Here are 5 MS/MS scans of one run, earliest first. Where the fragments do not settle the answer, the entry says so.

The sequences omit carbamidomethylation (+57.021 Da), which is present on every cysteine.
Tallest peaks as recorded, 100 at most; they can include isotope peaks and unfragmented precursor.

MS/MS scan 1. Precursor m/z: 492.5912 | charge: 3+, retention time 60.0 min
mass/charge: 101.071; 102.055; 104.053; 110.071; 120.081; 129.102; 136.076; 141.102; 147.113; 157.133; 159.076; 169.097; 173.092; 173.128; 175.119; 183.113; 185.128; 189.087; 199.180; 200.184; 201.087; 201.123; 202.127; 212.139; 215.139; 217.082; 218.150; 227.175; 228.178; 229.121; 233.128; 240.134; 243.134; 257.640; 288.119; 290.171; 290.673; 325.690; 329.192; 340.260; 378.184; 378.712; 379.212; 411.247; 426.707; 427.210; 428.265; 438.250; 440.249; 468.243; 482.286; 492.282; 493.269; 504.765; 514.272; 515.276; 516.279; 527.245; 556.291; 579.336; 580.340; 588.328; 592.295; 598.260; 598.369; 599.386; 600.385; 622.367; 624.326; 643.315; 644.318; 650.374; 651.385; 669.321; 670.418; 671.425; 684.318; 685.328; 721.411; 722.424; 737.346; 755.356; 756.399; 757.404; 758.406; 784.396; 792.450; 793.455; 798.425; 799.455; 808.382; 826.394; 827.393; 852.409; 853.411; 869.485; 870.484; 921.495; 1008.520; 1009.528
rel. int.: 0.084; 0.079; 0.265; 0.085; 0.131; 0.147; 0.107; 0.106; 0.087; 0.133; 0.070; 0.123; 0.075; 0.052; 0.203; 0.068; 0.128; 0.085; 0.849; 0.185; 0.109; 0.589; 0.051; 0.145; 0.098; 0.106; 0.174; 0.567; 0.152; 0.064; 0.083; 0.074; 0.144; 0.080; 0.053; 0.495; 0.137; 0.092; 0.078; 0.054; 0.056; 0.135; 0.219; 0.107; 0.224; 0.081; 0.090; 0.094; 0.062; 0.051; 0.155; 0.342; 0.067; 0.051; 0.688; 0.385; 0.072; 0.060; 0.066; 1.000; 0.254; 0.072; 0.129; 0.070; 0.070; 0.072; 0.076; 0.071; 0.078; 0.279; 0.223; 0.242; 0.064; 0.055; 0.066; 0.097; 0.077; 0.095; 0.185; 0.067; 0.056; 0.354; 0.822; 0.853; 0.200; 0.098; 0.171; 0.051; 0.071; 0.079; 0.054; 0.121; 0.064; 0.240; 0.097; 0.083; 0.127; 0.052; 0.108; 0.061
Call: not identified
Neutral mass: 1474.752 Da
Seems to contain ions of: LLLEPNQR, charge 2, m/z 491.79; its peaks: y1 = 175.119, b2 = 227.175, b3 = 340.260, y4 = 514.272, y5 = 643.315, y6 = 756.399, y7 = 869.485

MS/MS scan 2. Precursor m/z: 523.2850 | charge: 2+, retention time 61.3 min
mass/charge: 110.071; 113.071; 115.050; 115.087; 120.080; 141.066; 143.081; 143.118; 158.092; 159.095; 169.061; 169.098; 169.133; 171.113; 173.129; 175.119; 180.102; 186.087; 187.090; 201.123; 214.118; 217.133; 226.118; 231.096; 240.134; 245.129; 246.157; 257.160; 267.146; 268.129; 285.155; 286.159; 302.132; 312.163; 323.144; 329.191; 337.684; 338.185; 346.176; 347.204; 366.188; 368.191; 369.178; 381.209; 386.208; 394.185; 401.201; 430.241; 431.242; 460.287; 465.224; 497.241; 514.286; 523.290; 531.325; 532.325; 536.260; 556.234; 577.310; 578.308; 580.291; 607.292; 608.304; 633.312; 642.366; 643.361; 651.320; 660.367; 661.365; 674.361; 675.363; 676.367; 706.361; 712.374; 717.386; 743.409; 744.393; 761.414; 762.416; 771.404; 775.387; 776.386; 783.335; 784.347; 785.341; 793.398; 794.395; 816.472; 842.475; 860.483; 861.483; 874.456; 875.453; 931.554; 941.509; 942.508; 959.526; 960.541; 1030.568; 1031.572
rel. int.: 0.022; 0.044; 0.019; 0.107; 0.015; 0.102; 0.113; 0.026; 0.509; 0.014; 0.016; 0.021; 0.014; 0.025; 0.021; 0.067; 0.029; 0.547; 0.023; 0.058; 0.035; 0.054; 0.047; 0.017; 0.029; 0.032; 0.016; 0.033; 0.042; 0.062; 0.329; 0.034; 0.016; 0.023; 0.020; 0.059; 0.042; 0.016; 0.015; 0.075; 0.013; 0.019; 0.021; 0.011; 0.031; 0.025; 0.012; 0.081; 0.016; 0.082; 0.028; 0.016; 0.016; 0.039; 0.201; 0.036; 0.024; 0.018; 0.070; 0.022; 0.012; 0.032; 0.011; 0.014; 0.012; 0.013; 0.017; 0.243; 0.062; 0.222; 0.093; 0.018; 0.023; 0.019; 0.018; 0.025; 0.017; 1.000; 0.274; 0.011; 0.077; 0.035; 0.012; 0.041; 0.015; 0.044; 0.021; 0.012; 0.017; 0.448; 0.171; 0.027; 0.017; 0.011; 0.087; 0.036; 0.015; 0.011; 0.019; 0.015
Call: NAVTEALTAR
Posterior probability: 0.95
Other possibilities: -
Calculated mass: 1044.5564 Da
Neutral mass: 1044.555 Da
What each peak is: int AV-CO = 143.118, a2 = 158.092, a2 isotope = 159.095, b2-NH3 = 169.061, int AV = 171.113, int VT-CO = 173.129, y1 = 175.119, b2 = 186.087, b2 isotope = 187.090, int VT = 201.123, int TE = 231.096, y2 = 246.157, a3 = 257.160, b3-H2O = 267.146, b3-NH3 = 268.129, b3 = 285.155, b3 isotope = 286.159, int TEA = 302.132, y3-H2O = 329.191, y3 = 347.204, b4-H2O = 368.191, b4-NH3 = 369.178, y7^2 = 381.209, b4 = 386.208, int AVTE = 401.201, y4 = 460.287, y5 = 531.325, y5 isotope = 532.325, y6 = 660.367, y6 isotope = 661.365, y7-H2O = 743.409, y7-NH3 = 744.393, y7 = 761.414, y7 isotope = 762.416, y8-H2O = 842.475, y8 = 860.483, y8 isotope = 861.483

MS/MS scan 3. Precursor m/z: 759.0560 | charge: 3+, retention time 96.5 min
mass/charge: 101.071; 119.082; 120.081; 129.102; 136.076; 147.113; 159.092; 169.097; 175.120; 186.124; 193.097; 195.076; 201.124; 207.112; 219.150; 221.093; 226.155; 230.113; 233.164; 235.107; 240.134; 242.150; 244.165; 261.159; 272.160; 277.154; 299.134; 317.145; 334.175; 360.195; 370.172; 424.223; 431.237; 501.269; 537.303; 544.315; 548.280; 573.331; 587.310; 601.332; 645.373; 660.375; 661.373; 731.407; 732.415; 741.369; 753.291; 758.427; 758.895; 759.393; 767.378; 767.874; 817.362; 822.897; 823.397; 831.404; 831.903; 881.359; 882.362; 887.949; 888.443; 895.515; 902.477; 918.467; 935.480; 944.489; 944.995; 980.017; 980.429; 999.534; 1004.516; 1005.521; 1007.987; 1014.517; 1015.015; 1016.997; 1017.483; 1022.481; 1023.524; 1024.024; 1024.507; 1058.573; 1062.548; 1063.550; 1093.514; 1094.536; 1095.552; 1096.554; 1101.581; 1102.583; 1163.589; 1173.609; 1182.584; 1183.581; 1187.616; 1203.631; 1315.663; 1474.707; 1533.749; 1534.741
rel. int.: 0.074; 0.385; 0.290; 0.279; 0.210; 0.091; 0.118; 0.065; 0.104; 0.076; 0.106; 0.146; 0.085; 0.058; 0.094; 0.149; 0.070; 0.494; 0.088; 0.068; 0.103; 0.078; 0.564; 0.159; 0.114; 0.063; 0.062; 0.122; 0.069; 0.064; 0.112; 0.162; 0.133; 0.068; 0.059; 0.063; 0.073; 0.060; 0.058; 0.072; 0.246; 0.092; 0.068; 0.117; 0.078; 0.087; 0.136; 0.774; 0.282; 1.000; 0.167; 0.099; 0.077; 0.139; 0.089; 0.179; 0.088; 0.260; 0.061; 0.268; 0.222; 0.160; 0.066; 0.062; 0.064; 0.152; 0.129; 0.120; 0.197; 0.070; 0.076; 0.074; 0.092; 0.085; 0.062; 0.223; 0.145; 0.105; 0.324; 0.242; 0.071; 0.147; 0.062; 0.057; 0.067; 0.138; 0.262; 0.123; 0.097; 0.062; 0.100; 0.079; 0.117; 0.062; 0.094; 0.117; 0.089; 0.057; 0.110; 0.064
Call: TQSALLQSMQEYHITIAGQR
Posterior probability: 0.95
Other possibilities: -
Calculated mass: 2274.1427 Da
Neutral mass: 2274.146 Da
What each peak is: Q immonium = 101.071, Y immonium = 136.076, y1 = 175.120, b2 = 230.113, int IAG = 242.150, int SAL = 272.160, b3-H2O = 299.134, b3 = 317.145, y3 = 360.195, b4-H2O = 370.172, y4 = 431.237, b5 = 501.269, y5 = 544.315, y6 = 645.373, y13^2 = 767.378, y13^2 isotope = 767.874, y14-NH3^2 = 822.897, y14-NH3^2 isotope = 823.397, y14^2 = 831.404, y14^2 isotope = 831.903, y15^2 = 887.949, y15^2 isotope = 888.443, y8 = 895.515, y16-H2O^2 = 935.480, y16^2 = 944.489, y16^2 isotope = 944.995, y17^2 = 980.017, y18-H2O^2 = 1014.517, y18-H2O^2 isotope = 1015.015, y18^2 = 1023.524, y18^2 isotope = 1024.024, y9 = 1058.573, y10 = 1187.616, y11 = 1315.663, y13 = 1533.749, y13 isotope = 1534.741

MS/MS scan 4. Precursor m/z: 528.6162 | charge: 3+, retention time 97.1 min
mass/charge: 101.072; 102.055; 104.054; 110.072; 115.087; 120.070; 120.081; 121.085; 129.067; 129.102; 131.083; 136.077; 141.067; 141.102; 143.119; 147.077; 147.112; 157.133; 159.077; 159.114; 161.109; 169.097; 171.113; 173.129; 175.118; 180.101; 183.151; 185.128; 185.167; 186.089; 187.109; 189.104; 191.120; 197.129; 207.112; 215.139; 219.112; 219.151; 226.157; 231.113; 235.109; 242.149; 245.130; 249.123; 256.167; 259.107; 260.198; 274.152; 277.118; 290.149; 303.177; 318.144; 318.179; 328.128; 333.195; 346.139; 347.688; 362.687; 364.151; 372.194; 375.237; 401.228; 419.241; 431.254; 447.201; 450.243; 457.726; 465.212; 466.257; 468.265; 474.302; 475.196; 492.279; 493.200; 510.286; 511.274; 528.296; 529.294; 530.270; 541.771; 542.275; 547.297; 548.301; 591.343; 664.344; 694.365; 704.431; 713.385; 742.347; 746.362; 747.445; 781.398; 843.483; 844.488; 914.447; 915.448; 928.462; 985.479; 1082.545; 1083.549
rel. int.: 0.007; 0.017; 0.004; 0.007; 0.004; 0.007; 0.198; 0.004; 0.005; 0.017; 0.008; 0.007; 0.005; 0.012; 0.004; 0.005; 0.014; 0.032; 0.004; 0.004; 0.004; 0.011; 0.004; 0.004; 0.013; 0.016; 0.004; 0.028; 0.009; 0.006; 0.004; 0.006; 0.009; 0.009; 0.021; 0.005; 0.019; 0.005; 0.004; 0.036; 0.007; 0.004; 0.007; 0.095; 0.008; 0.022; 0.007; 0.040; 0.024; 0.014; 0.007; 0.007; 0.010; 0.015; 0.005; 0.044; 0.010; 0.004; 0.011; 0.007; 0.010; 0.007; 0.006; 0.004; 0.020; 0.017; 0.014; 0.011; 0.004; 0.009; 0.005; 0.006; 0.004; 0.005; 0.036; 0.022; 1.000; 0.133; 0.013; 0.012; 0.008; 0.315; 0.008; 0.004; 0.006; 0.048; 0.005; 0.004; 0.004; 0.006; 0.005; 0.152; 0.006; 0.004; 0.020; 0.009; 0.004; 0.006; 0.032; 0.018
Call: IAAFVPAPAHFEWK
Posterior probability: 0.80
Other possibilities: -
Neutral mass: 1582.827 Da
What each peak is: E immonium = 102.055, H immonium = 110.072, F immonium = 120.081, F immonium isotope = 121.085, y1-H2O = 129.102, y1 = 147.112, a2 = 157.133, b2 = 185.128, b3 = 256.167, int AAF = 290.149, int AFV = 318.179, y2 = 333.195, y7^2 = 457.726, y9^2 = 541.771, y9^2 isotope = 542.275, y5 = 746.362, y7 = 914.447, y7 isotope = 915.448, y8 = 985.479, y9 = 1082.545, y9 isotope = 1083.549
Likely interfering peptide: EFSFPFRQ, charge 2, m/z 529.26; its peaks: y1 = 147.077, b2 = 277.118, y2 = 303.177, b3 = 364.151, y3 = 450.243, y4 = 547.297, y5 = 694.365, y6 = 781.398, y7 = 928.462

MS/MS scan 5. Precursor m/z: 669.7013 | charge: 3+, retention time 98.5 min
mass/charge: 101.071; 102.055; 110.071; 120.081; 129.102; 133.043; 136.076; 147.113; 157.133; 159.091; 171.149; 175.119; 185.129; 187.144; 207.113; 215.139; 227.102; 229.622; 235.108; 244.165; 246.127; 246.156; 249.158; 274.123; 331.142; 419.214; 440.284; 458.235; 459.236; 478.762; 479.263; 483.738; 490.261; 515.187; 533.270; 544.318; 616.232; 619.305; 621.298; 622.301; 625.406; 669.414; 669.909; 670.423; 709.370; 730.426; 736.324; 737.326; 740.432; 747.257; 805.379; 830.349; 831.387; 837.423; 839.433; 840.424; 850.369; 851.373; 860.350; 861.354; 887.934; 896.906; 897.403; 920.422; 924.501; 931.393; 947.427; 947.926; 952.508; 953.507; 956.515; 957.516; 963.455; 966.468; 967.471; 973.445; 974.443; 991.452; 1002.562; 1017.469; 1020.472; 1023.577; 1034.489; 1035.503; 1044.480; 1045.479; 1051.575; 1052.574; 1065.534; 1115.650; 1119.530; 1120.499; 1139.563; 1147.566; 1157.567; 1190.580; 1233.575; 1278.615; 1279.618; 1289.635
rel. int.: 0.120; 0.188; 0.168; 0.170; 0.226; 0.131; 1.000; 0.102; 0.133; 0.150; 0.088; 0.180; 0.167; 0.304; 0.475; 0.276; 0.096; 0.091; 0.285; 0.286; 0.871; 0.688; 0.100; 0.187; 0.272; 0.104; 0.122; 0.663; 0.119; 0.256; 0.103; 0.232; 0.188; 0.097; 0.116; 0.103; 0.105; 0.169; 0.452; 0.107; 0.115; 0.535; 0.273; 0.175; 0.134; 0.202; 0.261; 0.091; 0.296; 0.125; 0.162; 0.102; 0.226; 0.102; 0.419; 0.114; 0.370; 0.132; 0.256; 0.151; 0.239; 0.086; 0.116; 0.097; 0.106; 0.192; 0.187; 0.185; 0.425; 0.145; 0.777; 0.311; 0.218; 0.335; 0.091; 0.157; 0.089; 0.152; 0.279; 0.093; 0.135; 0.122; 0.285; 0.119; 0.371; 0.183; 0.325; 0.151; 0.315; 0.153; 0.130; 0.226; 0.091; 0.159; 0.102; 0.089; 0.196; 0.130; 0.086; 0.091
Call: RVPIDEELVPESVAQLGR
Posterior probability: 0.90
Other possibilities: -
Calculated mass: 2006.0797 Da
Neutral mass: 2006.082 Da
What each peak is: Q immonium = 101.071, E immonium = 102.055, b2-NH3^2 = 120.081, y1 = 175.119, y9^2 = 478.762, y9^2 isotope = 479.263, y5 = 544.318, y7 = 730.426, b7 = 839.433, b8 = 952.508, b8 isotope = 953.507, y9 = 956.515, y9 isotope = 957.516, a9 = 1023.577, b9 = 1051.575, b9 isotope = 1052.574
Likely interfering peptide: ITDDFHMIALNDYPDAR, charge 3, m/z 669.65; its peaks: b2 = 215.139, y2 = 246.156, y4 = 458.235, y5 = 621.298, y6 = 736.324, y7 = 850.369, y8 = 963.455, b8 = 973.445, y9 = 1034.489, b9 = 1044.480, y10 = 1147.566, b10 = 1157.567, y11 = 1278.615

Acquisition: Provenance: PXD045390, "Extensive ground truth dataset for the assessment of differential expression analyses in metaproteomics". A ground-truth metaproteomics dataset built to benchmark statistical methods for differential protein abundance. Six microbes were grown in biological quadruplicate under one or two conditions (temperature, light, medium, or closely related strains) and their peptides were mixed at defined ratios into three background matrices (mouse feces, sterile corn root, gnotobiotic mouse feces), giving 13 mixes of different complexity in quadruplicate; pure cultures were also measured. The sample was digested using trypsin. Instrument and fragmentation method: Orbitrap Exploris 480, HCD.